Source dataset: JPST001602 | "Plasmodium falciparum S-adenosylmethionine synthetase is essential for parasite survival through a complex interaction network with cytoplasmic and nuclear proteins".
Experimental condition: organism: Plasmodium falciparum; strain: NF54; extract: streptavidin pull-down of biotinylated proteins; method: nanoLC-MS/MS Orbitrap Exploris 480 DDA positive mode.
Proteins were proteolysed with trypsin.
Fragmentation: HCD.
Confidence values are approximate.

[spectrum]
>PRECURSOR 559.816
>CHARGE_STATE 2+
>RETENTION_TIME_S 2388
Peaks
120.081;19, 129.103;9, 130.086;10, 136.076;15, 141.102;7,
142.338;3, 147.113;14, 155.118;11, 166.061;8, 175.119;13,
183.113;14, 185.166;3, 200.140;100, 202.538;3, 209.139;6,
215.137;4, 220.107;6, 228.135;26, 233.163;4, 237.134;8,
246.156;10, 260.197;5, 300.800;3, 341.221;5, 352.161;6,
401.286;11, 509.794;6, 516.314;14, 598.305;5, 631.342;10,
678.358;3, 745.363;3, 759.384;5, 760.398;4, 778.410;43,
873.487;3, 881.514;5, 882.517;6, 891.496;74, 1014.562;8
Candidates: {"NILFDDLLR": 0.99}
Monoisotopic mass: 1117.6132 Da; Bond coverage: 6 of 8; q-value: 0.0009; Order not fixed by the main ion series: N1-I2
Peak labels: {"a2+": 200.14, "y7+": 891.50, "y6+": 778.41, "b2+": 228.14, "immonium F": 120.08, "y4+": 516.31, "y1+": 175.12, "y3+": 401.29, "y5+": 631.34, "b3+": 341.22, "y6-H2O+": 760.40, "y7-H2O+": 873.49}